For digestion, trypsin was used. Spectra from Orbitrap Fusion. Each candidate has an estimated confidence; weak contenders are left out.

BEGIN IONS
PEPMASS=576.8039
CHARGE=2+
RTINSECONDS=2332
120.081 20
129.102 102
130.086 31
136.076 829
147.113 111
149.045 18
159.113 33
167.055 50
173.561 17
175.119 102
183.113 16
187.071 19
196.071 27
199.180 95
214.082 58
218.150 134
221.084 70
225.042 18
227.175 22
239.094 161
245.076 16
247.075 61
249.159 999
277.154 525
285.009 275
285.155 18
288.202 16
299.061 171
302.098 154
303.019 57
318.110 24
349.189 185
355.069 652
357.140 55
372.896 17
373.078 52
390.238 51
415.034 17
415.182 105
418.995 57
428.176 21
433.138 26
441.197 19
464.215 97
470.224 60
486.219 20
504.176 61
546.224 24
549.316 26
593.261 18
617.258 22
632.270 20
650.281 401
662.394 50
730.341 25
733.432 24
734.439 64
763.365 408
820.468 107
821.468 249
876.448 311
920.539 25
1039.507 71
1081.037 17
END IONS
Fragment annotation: 129.102: y1-H2O | 130.086: y1-NH3 | 136.076: immonium Y | 147.113: y1 | 187.071: internal-GE | 199.180: internal-LL-CO | 218.150: y2 | 227.175: internal-LL | 245.076: internal-ED | 247.075: internal-DM | 249.159: a2 | 277.154: b2 | 302.098: internal-GED | 318.110: internal-DMA | 349.189: y3 | 390.238: b3 | 415.182: internal-LGED | 433.138: internal-GEDM | 464.215: y4 | 593.261: y5 | 632.270: y6-H2O | 650.281: y6 | 763.365: y7 | 876.448: y8 | 1039.507: y9
Ranked matches: {"LYLLGEDMAK": "confident, 99%"}
Modifications: none; Molecular formula: C52H85N11O16S; Theoretical neutral mass: 1151.5896 Da; Precursor error: +3.1 ppm; Neutral mass: 1151.593 Da; Residues whose order the peaks leave open: none
Probable second peptide in the scan: GSSVSALNFLR/2 at m/z 575.82, with 175.119: y1 | 288.202: y2 | 549.316: y4 | 662.394: y5 | 733.432: y6 | 820.468: y7